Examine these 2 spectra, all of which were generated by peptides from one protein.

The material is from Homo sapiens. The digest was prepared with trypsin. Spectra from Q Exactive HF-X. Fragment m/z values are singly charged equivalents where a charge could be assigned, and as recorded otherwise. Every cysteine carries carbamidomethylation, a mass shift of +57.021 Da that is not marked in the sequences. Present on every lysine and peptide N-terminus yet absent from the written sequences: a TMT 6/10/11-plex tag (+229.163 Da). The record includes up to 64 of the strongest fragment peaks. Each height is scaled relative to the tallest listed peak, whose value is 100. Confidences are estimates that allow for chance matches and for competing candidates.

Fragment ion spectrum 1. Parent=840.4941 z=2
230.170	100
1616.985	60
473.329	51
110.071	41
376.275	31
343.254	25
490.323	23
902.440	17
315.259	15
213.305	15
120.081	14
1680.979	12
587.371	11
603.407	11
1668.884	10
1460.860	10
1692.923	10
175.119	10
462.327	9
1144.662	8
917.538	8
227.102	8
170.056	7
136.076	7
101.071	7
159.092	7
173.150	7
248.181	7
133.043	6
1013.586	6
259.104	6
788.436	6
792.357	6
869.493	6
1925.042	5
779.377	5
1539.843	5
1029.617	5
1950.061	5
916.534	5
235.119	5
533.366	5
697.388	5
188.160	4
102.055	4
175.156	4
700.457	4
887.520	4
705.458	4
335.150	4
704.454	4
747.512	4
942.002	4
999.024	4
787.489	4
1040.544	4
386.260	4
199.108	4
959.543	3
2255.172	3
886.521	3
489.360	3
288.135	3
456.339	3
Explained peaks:
- y1, 376.275
- y2, 473.329
- y3, 587.371
- y4, 700.457
- b1, 343.254
- b2, 490.323
- b3, 603.407
- b4, 704.454
- y7-CH4SO, 1013.586
- b5-CH4SO, 787.489
- b6-CH4SO, 916.534
- b7-CH4SO, 1029.617
- a1, 315.259
- a2, 462.327
- imm(E), 102.055
- imm(F), 120.081
- cleaved tag, 230.170
Likeliest peptide: LFLTM(+15.99)EINPK
ID confidence: 99%
Alternatives: none found

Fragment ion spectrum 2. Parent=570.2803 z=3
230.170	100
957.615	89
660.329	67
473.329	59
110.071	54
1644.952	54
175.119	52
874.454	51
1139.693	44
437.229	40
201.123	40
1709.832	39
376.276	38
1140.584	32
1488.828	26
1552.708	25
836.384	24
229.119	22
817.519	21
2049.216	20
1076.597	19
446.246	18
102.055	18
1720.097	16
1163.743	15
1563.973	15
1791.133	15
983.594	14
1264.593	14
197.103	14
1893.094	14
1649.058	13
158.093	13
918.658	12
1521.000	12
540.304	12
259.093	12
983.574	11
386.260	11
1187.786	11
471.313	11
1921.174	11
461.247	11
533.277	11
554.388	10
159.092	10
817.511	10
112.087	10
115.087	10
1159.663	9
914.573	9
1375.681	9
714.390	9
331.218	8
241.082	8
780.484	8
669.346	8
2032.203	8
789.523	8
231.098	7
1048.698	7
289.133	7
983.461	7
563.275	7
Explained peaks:
- y1, 175.119
- y4, 563.275
- y5, 660.329
- y7 2+, 437.229
- b1, 331.218
- b2, 446.246
- b3, 533.277
- b6, 836.384
- y1-NH3, 158.093
- y2-NH3, 289.133
- imm(R-NH3), 112.087
- imm(W), 159.092
- cleaved tag, 230.170
Likeliest peptide: TDSTSDGRPAWMR
ID confidence: 99%
Alternatives: none found

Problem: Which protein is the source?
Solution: Cytoplasmic dynein 1 heavy chain 1 (DYNC1H1, Q14204).